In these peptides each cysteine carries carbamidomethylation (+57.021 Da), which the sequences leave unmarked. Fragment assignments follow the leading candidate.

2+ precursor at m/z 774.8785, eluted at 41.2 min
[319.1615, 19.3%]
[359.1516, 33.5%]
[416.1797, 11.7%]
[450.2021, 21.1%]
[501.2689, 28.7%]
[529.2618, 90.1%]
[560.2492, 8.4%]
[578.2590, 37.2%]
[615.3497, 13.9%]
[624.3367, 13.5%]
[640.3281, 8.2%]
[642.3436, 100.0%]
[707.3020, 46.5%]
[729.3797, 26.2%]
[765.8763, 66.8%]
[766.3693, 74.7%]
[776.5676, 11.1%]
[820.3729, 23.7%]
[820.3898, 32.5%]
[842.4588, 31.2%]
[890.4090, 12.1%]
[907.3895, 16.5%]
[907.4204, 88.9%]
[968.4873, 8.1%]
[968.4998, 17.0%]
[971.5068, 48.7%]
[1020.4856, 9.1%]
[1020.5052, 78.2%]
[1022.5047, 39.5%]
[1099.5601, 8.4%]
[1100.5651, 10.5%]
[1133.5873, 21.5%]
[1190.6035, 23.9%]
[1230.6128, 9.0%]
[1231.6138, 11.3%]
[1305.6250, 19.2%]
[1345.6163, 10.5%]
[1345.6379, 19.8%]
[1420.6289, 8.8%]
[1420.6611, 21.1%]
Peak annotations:
- y3, 319.1615
- y4, 450.2021
- y5, 578.2590
- y6, 707.3020
- y7, 820.3898
- y8, 907.4204
- y9, 1020.5052
- y10, 1133.5873
- y11, 1190.6035
- y12, 1305.6250
- y13, 1420.6611
- b3, 359.1516
- b4, 416.1797
- b5, 529.2618
- b6, 642.3436
- b7, 729.3797
- b8, 842.4588
- b9, 971.5068
- b10, 1099.5601
- b11, 1230.6128
- b12, 1345.6379
- y5-H2O, 560.2492
- b6-H2O, 624.3367
- a5, 501.2689
- precursor-H2O 2+, 765.8763
- precursor-NH3 2+, 766.3693
- b10 isotope, 1100.5651
- b11 isotope, 1231.6138
Possible identities:
- KDDGILSLEQMDGK (near certain, 99%)
Molecular formula: C64H109N17O25S
Mass error: -5.0 ppm
Matched intensity: 85%
Bond coverage: 12 of 13
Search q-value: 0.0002
Protein: Gelsolin-like domain-containing protein (NEF87_004609, A0ABY6HXS0)
Position in protein: 191-204
Measured neutral mass: 1547.742 Da
Residues the ladder does not order: G13-K14

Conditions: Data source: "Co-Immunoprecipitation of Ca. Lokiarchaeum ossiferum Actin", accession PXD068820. Species of origin: Candidatus Lokiarchaeum ossiferum. Experimental condition: material: formaldehyde-crosslinked cell lysate; treatment: anti-Lokiactin antibody pull-down; extract: immunoprecipitation, on-bead digest. Protein digestion was performed with trypsin. Acquisition was done on timsTOF HT.